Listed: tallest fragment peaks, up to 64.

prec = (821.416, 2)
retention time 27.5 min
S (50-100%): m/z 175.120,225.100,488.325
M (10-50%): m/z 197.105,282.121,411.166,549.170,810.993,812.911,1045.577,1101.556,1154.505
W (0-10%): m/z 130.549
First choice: SHGEITEERDILSR (good)
Modified residues: none
Elemental formula: C67H112N22O26
Calculated mass: 1640.8118 Da
Share of listed intensity explained: 86%
Backbone bonds with an ion: 5 of 13
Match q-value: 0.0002
Observed mass: 1640.817 Da
Assigned peaks:
  225.100 b2
  488.325 y4
  175.120 y1
  1154.505 b10
  1101.556 y9-NH3
  812.911 p-NH3²⁺
  411.166 b4
  282.121 b3
  197.105 a2

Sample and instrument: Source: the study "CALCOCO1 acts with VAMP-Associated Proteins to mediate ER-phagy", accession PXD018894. The sample material stems from Homo sapiens. The sample: strain: Flp-In T-REx HEK293; material: cell lysate; genotype: stable expression of EGFP-CALCOCO1; treatment: bait: EGFP-CALCOCO1; extract: GFP immunoprecipitate. Cleaved with trypsin. Peptides were fragmented with HCD and the spectra were recorded on Q Exactive.